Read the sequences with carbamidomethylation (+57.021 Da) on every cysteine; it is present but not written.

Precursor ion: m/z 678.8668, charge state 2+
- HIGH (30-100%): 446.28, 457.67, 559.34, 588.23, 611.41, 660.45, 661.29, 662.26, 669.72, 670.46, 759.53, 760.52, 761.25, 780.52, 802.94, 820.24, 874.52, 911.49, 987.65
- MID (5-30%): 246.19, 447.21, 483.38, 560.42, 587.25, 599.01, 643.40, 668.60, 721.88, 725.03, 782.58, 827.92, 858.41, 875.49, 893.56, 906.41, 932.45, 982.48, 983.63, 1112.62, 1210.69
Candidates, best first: unidentified
Observed mass: 1355.719 Da

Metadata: The material is from Arabidopsis thaliana. Digestion was done with trypsin. The instrument used was LTQ Orbitrap Velos. MS2 resolution: low (0.5 m/z tolerance).